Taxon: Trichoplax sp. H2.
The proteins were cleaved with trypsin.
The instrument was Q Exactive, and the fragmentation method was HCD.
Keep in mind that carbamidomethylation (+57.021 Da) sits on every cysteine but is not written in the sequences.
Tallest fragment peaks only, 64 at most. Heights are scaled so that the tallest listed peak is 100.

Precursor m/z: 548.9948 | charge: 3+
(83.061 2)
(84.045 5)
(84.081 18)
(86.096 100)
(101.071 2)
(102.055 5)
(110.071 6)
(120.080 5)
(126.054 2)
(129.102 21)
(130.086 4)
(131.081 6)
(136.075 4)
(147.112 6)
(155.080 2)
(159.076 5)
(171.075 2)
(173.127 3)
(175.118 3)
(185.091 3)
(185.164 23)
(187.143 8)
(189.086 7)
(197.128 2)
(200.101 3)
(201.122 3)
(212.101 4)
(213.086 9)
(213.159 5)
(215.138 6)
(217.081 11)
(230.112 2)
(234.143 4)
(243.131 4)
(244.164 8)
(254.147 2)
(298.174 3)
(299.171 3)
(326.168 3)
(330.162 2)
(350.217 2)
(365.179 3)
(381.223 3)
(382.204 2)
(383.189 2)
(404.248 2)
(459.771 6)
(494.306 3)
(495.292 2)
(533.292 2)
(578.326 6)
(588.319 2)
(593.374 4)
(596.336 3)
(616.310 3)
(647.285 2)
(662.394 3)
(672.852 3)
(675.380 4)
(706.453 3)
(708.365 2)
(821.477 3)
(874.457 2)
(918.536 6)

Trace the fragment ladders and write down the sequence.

Precursor m/z 548.9948, charge 3+, neutral mass 1643.963 Da.

With water plus a proton (19.018) as the starting point, the y ladder from the C-terminus reads:
y1 147.112: +128.094 = K
y2 244.164: +97.052 = P
y3 381.223: +137.059 = H
y4 494.306: +113.083 = L/I
y5 593.374: +99.068 = V
y6 706.453: +113.079 = L/I
y7 821.477: +115.024 = D
y8 918.536: +97.059 = P
MH+ minus the last y ion: 726.43 = a gap (residues unknown)

The b series goes from the N-terminus, and its starting value is a proton (1.007):
b2 200.101: +199.094 = a gap, perhaps A + Q
b3 299.171: +99.070 = V

Joining the ladders at b 299.171 and y 918.536: 428.27 = a gap (residues unknown)

Combined: <199.094>V<428.27>PDLVLHPK. These steps give only the mass of each gap. L stands for leucine or isoleucine, which have the same mass.

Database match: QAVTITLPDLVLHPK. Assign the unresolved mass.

199.094: QA, 199.096 by calculation
428.27: TITL, 428.263 by calculation
The whole peptide comes to 1643.961 Da, against 1643.963 measured.

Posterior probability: 0.99
Fragment annotation: 84.045 imm. Q-NH3, 84.081 imm. K-NH3, 86.096 imm. L/I, 101.071 a1, 110.071 imm. H, 129.102 y1-H2O, 130.086 y1-NH3, 147.112 y1, 173.127 int. VT-CO, 185.091 int. PD-CO, 185.164 int. LV-CO, 187.143 int. TI-CO, 197.128 int. TI-H2O, 200.101 b2, 201.122 int. VT, 213.086 int. PD, 213.159 int. LV, 215.138 int. TI, 244.164 y2, 299.171 b3, 326.168 int. LPD, 350.217 int. VLH, 381.223 y3, 382.204 b4-H2O, 383.189 b4-NH3, 459.771 y8 2+, 494.306 y4, 495.292 b5-H2O, 593.374 y5, 596.336 b6-H2O, 675.380 int. PDLVLH, 706.453 y6, 821.477 y7, 918.536 y8